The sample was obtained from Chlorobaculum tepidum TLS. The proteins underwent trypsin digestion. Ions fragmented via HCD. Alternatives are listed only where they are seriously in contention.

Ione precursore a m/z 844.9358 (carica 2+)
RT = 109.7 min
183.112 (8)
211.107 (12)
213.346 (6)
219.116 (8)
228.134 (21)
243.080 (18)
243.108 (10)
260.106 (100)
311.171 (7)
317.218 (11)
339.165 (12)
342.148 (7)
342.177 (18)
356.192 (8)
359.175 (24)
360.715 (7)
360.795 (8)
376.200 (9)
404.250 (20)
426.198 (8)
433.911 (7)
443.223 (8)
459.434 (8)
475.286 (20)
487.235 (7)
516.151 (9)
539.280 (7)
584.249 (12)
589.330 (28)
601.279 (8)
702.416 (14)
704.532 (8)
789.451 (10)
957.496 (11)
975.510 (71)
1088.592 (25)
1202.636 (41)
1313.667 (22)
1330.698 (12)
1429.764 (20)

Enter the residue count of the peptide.
Length: 16 residues.

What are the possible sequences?
MQVQNIEGSLNASGLK (99%)

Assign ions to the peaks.
y3 = 317.22; y4 = 404.25; y5 = 475.29; y6 = 589.33; y7 = 702.42; y8 = 789.45; y10 = 975.51; y11 = 1088.59; y12 = 1202.64; y13 = 1330.70; y14 = 1429.76; b2 = 260.11; b3 = 359.18; b4 = 487.24; b5 = 601.28; y10-H2O = 957.50; y13-NH3 = 1313.67; b2-NH3 = 243.08; b3-NH3 = 342.15; b5-NH3 = 584.25; int. QV = 228.13; int. QN = 243.11; int. VQN = 342.18; int. QVQ = 356.19

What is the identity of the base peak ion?
The m/z 260.106 peak is b2, meaning the first 2 residues (MQ), charge 1+.